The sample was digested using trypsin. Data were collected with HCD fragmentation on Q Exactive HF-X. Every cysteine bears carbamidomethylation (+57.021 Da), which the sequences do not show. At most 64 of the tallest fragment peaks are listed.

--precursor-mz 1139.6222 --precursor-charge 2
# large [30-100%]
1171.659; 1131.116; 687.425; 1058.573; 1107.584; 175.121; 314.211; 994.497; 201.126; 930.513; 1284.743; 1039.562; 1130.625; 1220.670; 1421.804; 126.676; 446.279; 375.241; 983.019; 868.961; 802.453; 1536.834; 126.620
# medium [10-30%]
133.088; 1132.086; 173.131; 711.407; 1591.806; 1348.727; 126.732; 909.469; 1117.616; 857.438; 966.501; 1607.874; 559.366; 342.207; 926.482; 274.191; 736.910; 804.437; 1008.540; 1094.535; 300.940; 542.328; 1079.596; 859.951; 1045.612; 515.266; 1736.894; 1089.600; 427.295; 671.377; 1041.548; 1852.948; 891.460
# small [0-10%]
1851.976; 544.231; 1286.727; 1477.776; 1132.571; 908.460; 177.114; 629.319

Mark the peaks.
175.121 is y1+, 274.191 is y2+, 375.241 is y3+, 446.279 is y4+, 559.366 is y5+, 687.425 is y6+, 802.453 is y7+, 930.513 is y8+, 1058.573 is y9+, 1171.659 is y10+, 1284.743 is y11+, 1421.804 is y12+, 711.407 is y12++, 1536.834 is y13+, 1607.874 is y14+, 804.437 is y14++, 868.961 is y15++, 926.482 is y16++, 983.019 is y17++, 1039.562 is y18++, 201.126 is b2+, 314.211 is b3+, 427.295 is b4+, 542.328 is b5+, 671.377 is b6+, 857.438 is b8+, 994.497 is b9+, 1107.584 is b10+, 1220.670 is b11+, 1348.727 is b12+, 1591.806 is b14+, 1041.548 is y9-NH3+, 859.951 is y15-H2O++, 173.131 is a2+, 966.501 is a9+, 1130.625 is p-H2O++, 1131.116 is p-NH3++, 342.207 is internal-ILD

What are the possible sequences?
TVILDEADHLLQQDQLATVR
Assignment confidence: 0.99
Alternatives: -